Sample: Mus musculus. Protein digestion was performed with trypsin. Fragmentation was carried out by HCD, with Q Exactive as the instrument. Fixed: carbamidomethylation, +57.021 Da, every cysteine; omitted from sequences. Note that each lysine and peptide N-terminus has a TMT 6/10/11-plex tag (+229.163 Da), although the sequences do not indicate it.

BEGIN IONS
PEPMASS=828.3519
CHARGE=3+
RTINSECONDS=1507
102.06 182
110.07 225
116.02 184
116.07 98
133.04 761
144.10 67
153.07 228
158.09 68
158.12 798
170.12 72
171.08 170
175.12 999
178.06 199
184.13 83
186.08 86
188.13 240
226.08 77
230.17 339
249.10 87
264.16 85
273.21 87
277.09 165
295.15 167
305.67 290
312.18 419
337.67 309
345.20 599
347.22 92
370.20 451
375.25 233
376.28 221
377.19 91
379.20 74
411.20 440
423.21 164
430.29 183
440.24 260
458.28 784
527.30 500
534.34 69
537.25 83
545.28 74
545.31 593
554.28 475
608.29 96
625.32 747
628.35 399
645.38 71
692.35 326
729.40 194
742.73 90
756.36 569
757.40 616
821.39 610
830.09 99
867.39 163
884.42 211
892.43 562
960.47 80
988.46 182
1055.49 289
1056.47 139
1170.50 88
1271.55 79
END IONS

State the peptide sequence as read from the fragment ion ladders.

At charge 3+, a precursor m/z of 828.3519 gives a neutral mass of 2482.034 Da.

y series, C-terminal residue first, counted from water plus a proton (19.018):
y1 175.12: +156.10 = R
y2 312.18: +137.06 = H
y3 440.24: +128.06 = Q
y4 554.28: +114.04 = N
y5 625.32: +71.04 = A
y6 756.36: +131.04 = M
y7 884.42: +128.06 = Q
y9 1055.49: +171.07 = maybe G + N; order not shown
y10 1170.50: +115.01 = D
y11 1271.55: +101.05 = T
MH+ - last y ion: 1211.49 = residues not identified by this step

Series: b; read from: N-terminus; start: a proton (1.007):
b1 345.20: +344.19 = D with the terminal +229.16
b2 458.28: +113.08 = L/I
b3 545.31: +87.03 = S
b4 692.35: +147.04 = M(+15.99)
b5 821.39: +129.04 = E
b6 892.43: +71.04 = A

Across the two ladders, b 892.43 to the complement of y 1271.55: 320.07 = a mass that would fit C(+57.02) + C(+57.02)

What the steps support is DLSM(+15.99)EA[320.07]TD[171.07]QMANQHR; they leave the rest open. Any L could be I.

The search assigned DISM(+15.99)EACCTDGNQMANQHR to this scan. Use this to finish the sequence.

The gap of 320.07 is C(+57.02)C(+57.02), calculated 320.061.
The gap of 171.07 is GN, calculated 171.064.
Calculated mass 2482.030 Da; observed 2482.034 Da.

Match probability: 99%
What each peak is: y1+ at 175.12, b2+ at 458.28, Imm-C(cam) at 133.04, y5+ at 625.32, b5-CH4SO+ at 757.40, b5+ at 821.39, b1+ at 345.20, b3+ at 545.31, y6+ at 756.36, b6+ at 892.43, b3-H2O+ at 527.30, y4+ at 554.28, y2+ at 312.18, b4-CH4SO+ at 628.35, intact tag at 230.17, b4+ at 692.35, y9+ at 1055.49, y3+ at 440.24, Imm-H at 110.07, y7+ at 884.42, a2+ at 430.29, Imm-E at 102.06, b7-CH4SO+ at 988.46, y2-NH3+ at 295.15, internal-M(+15.99)E at 277.09, y3-NH3+ at 423.21, y7-NH3+ at 867.39, y5-NH3+ at 608.29, y10+ at 1170.50, y4-NH3+ at 537.25, y11+ at 1271.55, y1-NH3+ at 158.09